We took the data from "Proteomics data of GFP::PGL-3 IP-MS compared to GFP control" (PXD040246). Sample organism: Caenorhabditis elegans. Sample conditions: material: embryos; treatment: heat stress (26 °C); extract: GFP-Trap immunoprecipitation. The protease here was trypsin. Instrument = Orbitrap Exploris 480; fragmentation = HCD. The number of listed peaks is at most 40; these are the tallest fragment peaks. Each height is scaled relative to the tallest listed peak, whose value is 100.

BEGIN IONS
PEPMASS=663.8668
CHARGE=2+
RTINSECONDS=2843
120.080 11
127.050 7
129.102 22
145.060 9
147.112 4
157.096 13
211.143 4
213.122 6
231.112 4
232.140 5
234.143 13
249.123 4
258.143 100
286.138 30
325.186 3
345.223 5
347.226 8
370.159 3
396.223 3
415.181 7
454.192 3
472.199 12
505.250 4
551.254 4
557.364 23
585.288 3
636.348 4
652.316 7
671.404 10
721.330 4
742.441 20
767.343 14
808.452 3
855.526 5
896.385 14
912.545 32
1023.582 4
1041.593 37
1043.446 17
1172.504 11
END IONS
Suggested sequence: D(cam)LEGLANPIISK
Chance of being right: 65%
Next best: (cam)-DLEGLANPIISK, probability 10%
Fragment matches for the leading candidate: 129.102: y1-H2O+ | 145.060: a1+ | 147.112: y1+ | 211.143: PI internal | 234.143: y2+ | 258.143: a2+ | 286.138: b2+ | 325.186: NPI internal | 347.226: y3+ | 396.223: LANP internal | 415.181: b3+ | 454.192: b4-H2O+ | 472.199: b4+ | 557.364: y5+ | 585.288: b5+ | 671.404: y6+ | 742.441: y7+ | 855.526: y8+ | 912.545: y9+ | 1023.582: y10-H2O+ | 1041.593: y10+